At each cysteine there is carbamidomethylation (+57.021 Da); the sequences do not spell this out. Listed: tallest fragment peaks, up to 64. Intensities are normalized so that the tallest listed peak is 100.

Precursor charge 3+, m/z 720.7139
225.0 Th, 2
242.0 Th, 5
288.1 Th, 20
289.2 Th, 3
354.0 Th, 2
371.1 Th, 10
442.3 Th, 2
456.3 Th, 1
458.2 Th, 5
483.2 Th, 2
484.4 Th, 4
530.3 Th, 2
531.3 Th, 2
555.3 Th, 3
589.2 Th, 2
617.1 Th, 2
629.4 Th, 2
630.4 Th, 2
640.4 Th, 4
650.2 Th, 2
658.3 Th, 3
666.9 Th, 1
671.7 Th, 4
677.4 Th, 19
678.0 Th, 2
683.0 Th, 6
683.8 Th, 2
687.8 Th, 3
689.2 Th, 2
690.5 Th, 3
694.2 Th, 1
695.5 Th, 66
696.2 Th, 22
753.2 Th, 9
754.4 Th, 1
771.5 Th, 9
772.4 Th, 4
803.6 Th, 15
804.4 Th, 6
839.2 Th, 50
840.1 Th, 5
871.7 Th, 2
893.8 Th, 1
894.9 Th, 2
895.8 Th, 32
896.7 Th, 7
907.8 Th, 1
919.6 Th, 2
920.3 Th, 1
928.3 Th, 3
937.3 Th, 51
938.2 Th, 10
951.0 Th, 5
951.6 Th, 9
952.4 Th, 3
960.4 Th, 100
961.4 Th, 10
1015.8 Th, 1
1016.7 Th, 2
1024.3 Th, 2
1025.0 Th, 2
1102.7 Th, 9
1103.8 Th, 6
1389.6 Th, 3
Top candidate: IQEIATDPGAEKNYKVDLR
Est. probability: 99%
Close rivals: none in contention
Mods: none | Calculated mass: 2159.1222 Da | Matched intensity: 72% | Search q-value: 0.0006 | Measured neutral mass: 2159.120 Da | Stretches of unproven order: T6-D7, P8-D17, L18-R19
Ions assigned:
960.4 y17 2+
695.5 y12 2+
937.3 b17 2+
839.2 y15 2+
895.8 y16 2+
288.1 y2
677.4 y18-H2O 3+ or y18-NH3 3+
803.6 y14 2+
371.1 b3
771.5 b7
753.2 b7-H2O or y13 2+
683.0 y18 3+
242.0 b2
951.0 y17-H2O 2+
640.4 y17 3+
772.4 b7 iso1
1389.6 y12
555.3 b5
225.0 b2-NH3

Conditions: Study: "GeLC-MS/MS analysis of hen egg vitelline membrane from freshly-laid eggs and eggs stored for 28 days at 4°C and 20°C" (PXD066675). Species: Gallus gallus. Experimental condition: strain: Lohmann Tradition laying hens; material: egg vitelline membrane; time: 28 days storage; treatment: storage at 4 °C. The protease here was trypsin. Run on LTQ Orbitrap Velos. The fragment scans are low resolution (about ±0.5 m/z).